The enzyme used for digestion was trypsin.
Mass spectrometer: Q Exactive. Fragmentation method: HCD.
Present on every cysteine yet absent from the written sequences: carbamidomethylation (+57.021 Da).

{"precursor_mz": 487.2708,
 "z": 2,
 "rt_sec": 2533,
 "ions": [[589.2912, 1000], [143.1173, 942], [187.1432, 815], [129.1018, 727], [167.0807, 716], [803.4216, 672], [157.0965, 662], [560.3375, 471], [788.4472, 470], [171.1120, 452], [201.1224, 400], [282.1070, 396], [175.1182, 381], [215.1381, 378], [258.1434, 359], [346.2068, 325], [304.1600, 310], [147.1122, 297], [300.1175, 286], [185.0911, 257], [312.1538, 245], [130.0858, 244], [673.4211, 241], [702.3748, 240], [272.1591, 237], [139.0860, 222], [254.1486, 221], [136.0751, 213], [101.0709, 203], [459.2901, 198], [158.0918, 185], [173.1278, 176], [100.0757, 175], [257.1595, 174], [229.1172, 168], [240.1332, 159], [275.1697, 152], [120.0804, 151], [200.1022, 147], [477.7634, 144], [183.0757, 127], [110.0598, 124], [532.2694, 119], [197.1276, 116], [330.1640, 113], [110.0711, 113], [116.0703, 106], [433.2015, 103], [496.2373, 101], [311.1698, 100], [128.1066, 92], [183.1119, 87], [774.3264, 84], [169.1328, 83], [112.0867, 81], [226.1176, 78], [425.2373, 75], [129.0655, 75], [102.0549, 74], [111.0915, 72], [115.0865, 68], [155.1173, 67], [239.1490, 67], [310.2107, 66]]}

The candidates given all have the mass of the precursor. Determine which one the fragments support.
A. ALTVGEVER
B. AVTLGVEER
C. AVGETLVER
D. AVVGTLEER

The answer is B. Ion matches (b and y): 4 for A, 9 for B, 4 for C and 5 for D.

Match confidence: very strong
Peaks accounted for: 175.1182 -> y1; 304.1600 -> y2; 433.2015 -> y3; 532.2694 -> y4; 589.2912 -> y5; 702.3748 -> y6; 803.4216 -> y7; 171.1120 -> b2; 272.1591 -> b3; 158.0918 -> y1-NH3; 254.1486 -> b3-H2O; 143.1173 -> a2; 102.0549 -> imm E; 112.0867 -> imm R-NH3